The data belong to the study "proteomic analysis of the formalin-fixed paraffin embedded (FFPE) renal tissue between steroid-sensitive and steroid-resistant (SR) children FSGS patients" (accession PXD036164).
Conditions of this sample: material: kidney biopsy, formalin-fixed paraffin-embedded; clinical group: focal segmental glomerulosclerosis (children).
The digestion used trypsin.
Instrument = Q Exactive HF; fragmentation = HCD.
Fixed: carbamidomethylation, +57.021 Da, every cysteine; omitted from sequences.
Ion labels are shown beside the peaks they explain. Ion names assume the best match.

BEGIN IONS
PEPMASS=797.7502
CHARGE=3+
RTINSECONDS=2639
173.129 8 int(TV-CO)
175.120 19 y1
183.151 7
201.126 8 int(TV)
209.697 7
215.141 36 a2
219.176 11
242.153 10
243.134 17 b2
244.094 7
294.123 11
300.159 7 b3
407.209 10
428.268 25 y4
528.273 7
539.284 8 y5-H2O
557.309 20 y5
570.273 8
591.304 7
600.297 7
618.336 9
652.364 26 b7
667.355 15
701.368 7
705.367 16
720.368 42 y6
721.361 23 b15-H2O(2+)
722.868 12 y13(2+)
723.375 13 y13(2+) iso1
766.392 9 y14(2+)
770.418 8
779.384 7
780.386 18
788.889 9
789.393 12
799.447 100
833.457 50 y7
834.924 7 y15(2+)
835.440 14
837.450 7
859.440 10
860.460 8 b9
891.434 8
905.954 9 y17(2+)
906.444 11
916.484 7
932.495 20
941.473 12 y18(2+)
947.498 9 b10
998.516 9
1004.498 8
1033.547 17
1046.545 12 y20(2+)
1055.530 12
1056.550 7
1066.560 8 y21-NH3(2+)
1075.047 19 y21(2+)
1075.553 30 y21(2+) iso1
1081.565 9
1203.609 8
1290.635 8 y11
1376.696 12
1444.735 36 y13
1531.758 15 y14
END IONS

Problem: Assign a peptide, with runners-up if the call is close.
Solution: LEGPLAAAHSPGPCTVLYEGPVR (99%)

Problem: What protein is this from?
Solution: Aspartate dehydrogenase domain-containing protein (ASPDH, A6ND91), residues 159 to 181.

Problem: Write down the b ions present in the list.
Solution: b2, b3, b7, b9 and b10.

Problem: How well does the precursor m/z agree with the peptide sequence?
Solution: The theoretical value, m/z 797.7424, yields a relative error of +9.8 ppm.

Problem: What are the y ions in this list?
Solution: y1, y4, y5, y6, y7, y11, y13, y14, y15, y17, y18, y20 and y21.